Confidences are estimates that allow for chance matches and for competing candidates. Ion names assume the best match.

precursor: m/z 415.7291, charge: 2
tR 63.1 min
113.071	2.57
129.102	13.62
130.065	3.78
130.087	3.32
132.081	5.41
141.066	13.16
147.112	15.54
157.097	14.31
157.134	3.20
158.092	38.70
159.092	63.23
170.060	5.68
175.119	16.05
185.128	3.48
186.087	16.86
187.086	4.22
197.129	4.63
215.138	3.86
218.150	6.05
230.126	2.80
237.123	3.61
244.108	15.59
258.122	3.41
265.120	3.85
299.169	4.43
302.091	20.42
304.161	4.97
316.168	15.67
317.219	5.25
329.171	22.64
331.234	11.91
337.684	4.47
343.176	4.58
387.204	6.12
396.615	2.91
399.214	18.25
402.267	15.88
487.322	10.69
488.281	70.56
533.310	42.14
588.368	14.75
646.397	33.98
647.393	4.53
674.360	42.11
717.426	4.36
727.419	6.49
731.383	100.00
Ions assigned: y1 = 175.119, y2 = 304.161, y4 = 488.281, y5 = 674.360, y5++ = 337.684, y6 = 731.383, b2 = 157.097, b3 = 343.176, y1-NH3 = 158.092, y5-NH3++ = 329.171, a2 = 129.102, internal AL-CO = 157.134, internal AL = 185.128, internal GW = 244.108, internal WA = 258.122, Imm-W = 159.092
Best hit: VGWALER [almost certain, 99%]
Modifications: none | Molecular formula: C38H59N11O10 | Precursor error: -1.2 ppm | Explained intensity: 57% | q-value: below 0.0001 | Source protein: NAD(P)-dependent oxidoreductase (BSQ49_11065, A0A3S6QWX8) | Residues the ladder does not order: A4-L5
Probable second peptide in the scan: NALMALAK, charge 2, m/z 416.24; its peaks: y1 = 147.112, b2 = 186.087, y2 = 218.150, b3 = 299.169, y3 = 331.234, y4 = 402.267, y5 = 533.310, y6 = 646.397, y7 = 717.426

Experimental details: The sample: organism: Liquorilactobacillus hordei; strain: TMW 1.1822; material: whole culture cells; treatment: none (single culture); time: 10 hour; medium: water kefir medium. enzyme=trypsin. The instrument was Q Exactive HF, and the fragmentation method was HCD.